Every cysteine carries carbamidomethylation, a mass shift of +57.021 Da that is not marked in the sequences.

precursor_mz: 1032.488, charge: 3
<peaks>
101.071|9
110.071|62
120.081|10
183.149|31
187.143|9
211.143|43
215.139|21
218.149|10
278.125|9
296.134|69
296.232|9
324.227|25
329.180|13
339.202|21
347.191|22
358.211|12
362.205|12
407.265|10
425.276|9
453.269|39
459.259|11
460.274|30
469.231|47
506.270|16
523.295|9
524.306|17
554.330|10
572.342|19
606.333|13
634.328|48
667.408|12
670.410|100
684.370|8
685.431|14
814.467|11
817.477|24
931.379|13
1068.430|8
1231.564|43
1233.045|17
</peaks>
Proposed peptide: TGHPLQPPLSPLELMEASEHGGCSTPGCK[Label:13C(6)15N(2)] [90%]
Mods: a heavy SILAC label on K29
Chemical formula: C124[13C]6H207N35[15N]2O44S3
Theoretical neutral mass: 3094.4402 Da
Share of listed intensity explained: 44%
Bond coverage: 7 of 28
Taxon: Homo sapiens
Explained peaks: [(101.071, "immonium Q"), (110.071, "immonium H"), (278.125, "b3-H2O"), (296.134, "b3"), (339.202, "PLQ internal"), (453.269, "PLEL internal"), (469.231, "y4"), (506.270, "b5"), (606.333, "a6"), (634.328, "b6"), (684.370, "b13^2"), (931.379, "y9"), (1068.430, "y10"), (1231.564, "y23^2")]

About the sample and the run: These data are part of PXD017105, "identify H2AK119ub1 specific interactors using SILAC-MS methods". The sample was obtained from Homo sapiens. The sample: strain: HEK293T; material: nuclear extract pull-down; extract: mononucleosome pull-down, in-gel digest; bait: H2AK119ub1 mononucleosome and unmodified H2A mononucleosome mixed. Enzyme: trypsin. Instrument used: Q Exactive. Fragmentation used: HCD.